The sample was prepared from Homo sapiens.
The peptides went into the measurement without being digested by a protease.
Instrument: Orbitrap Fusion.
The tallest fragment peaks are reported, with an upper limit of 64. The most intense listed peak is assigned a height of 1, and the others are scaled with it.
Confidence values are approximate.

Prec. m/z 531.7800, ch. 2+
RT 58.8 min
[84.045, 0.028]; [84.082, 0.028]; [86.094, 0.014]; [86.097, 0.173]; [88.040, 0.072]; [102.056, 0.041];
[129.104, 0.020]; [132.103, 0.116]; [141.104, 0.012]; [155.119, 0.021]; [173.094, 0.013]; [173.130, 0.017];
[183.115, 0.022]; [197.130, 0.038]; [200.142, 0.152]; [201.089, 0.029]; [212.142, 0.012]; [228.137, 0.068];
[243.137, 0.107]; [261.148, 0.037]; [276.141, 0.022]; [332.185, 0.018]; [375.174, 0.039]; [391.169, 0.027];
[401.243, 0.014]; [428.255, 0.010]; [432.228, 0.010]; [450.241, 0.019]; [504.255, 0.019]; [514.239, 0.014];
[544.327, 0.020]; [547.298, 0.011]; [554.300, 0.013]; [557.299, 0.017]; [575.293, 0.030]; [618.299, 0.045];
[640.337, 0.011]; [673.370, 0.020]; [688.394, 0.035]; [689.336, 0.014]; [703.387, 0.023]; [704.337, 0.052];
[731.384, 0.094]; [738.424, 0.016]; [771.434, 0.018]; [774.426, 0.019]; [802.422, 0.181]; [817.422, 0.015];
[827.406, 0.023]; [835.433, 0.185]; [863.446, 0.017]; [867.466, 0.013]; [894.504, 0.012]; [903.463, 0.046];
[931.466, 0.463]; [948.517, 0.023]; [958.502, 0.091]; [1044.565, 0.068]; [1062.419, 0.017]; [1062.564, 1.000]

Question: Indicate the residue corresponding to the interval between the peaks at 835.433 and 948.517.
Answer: The residue mass of leucine or isoleucine (L/I) is 113.084, which matches the gap of 113.084.

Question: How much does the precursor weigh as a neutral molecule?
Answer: 1061.545 Da, i.e. (m/z − 1.00728) × 2.

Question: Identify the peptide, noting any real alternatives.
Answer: NIM(ox)KDIAEL (secure, 99%)

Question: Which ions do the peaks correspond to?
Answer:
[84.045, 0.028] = E-H2O immonium; [84.082, 0.028] = K-NH3 immonium; [86.094, 0.014] = unassigned; [86.097, 0.173] = L/I immonium; [88.040, 0.072] = D immonium; [102.056, 0.041] = E immonium;
[129.104, 0.020] = unassigned; [132.103, 0.116] = y1; [141.104, 0.012] = unassigned; [155.119, 0.021] = unassigned; [173.094, 0.013] = int(AE-CO); [173.130, 0.017] = unassigned;
[183.115, 0.022] = unassigned; [197.130, 0.038] = unassigned; [200.142, 0.152] = a2; [201.089, 0.029] = int(AE); [212.142, 0.012] = unassigned; [228.137, 0.068] = b2;
[243.137, 0.107] = y2-H2O; [261.148, 0.037] = y2; [276.141, 0.022] = int(M(ox)K); [332.185, 0.018] = y3; [375.174, 0.039] = b3; [391.169, 0.027] = int(M(ox)KD);
[401.243, 0.014] = unassigned; [428.255, 0.010] = int(KDIA); [432.228, 0.010] = unassigned; [450.241, 0.019] = unassigned; [504.255, 0.019] = int(IM(ox)KD); [514.239, 0.014] = unassigned;
[544.327, 0.020] = unassigned; [547.298, 0.011] = unassigned; [554.300, 0.013] = b5-CH4SO; [557.299, 0.017] = unassigned; [575.293, 0.030] = unassigned; [618.299, 0.045] = b5;
[640.337, 0.011] = unassigned; [673.370, 0.020] = unassigned; [688.394, 0.035] = y6; [689.336, 0.014] = unassigned; [703.387, 0.023] = a6; [704.337, 0.052] = unassigned;
[731.384, 0.094] = b6; [738.424, 0.016] = b7-CH4SO; [771.434, 0.018] = y7-CH4SO; [774.426, 0.019] = a7; [802.422, 0.181] = b7; [817.422, 0.015] = y7-H2O;
[827.406, 0.023] = unassigned; [835.433, 0.185] = y7; [863.446, 0.017] = unassigned; [867.466, 0.013] = b8-CH4SO; [894.504, 0.012] = unassigned; [903.463, 0.046] = unassigned;
[931.466, 0.463] = b8; [948.517, 0.023] = y8; [958.502, 0.091] = unassigned; [1044.565, 0.068] = unassigned; [1062.419, 0.017] = unassigned; [1062.564, 1.000] = parent

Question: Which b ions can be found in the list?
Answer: b2, b3, b5, b6, b7 and b8.

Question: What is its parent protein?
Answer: Zinc finger protein 318 (ZNF318, Q5VUA4), residues 951 to 959.